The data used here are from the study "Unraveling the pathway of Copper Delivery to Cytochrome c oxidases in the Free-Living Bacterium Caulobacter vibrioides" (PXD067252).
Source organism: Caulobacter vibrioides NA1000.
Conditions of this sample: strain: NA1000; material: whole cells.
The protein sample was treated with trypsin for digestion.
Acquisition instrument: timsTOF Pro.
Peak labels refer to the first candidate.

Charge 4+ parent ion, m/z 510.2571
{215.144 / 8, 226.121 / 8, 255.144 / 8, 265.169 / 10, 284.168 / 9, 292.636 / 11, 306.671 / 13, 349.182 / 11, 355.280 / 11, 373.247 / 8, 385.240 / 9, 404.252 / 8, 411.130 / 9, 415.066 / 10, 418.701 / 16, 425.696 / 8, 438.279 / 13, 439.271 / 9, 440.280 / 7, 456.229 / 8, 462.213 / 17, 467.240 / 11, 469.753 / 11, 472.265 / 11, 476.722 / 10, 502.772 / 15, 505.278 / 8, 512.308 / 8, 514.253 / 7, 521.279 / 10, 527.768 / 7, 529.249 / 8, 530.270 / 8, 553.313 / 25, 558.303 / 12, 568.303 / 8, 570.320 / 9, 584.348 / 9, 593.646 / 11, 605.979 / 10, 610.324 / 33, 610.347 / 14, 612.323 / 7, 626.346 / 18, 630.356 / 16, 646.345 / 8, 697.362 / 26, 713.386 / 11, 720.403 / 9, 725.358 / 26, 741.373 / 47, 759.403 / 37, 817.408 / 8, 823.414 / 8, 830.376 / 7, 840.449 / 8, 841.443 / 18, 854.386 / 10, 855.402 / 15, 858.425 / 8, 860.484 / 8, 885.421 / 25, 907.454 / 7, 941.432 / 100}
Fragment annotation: 553.313: y4 | 610.324: y5 +G | 725.358: y6 +D | 854.386: y7 +E | 941.432: y8 +S | 527.768: y9(2+) +L | 593.646: y16(3+) | 697.362: b7 | 349.182: b7(2+) | 885.421: b9 +MG | 418.701: y7-H2O(2+) | 462.213: y8-H2O(2+) | 438.279: int. LRPA | 456.229: int. PAMGV
Match: GSDLRPAMGVLSEDGSYKR [almost certain]
Modified residues: none; Elemental formula: C85H140N26O30S; Calculated mass: 2036.9949 Da; Mass error: +2.1 ppm; Stretches of unproven order: G1-D3, L4-A7, M8-G9, S16-R19